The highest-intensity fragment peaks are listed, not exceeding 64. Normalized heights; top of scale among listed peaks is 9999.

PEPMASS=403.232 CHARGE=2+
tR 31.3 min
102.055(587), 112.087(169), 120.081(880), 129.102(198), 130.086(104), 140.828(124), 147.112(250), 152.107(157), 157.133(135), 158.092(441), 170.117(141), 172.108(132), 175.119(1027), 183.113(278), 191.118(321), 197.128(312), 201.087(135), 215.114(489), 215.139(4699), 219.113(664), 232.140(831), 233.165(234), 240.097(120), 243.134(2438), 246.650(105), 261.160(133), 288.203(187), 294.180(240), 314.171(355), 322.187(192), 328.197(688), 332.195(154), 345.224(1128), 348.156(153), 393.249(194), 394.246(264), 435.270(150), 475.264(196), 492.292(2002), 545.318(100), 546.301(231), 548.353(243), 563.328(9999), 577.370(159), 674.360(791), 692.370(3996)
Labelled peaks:
- 102.055: E immonium
- 112.087: R-17 immonium
- 120.081: F immonium
- 158.092: y1-17
- 175.119: y1
- 191.118: internal-AF-28
- 201.087: internal-EA
- 215.114: y2-17
- 215.139: a2
- 219.113: internal-AF
- 232.140: y2
- 233.165: internal-FL-28
- 243.134: b2
- 246.650: y4^2
- 261.160: internal-FL
- 314.171: b3
- 328.197: y3-17
- 332.195: internal-AFL
- 345.224: y3
- 348.156: internal-EAF
- 475.264: y4-17
- 492.292: y4
- 546.301: y5-17
- 563.328: y5
- 674.360: y6-18
- 692.370: y6
First choice: LEAFLGR (prob. 99%)
Theoretical neutral mass: 804.4494 Da
Bonds covered: 6 of 6
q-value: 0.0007
Organism: Homo sapiens
Neutral mass: 804.449 Da
Order not fixed by the main ion series: none

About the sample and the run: Biological source: Homo sapiens. Sample details: material: right atrium biopsy; clinical group: mitral valve regurgitation; fraction: 9. Peptides were produced with trypsin as the protease. Fragmentation was carried out by HCD, with Q Exactive as the instrument.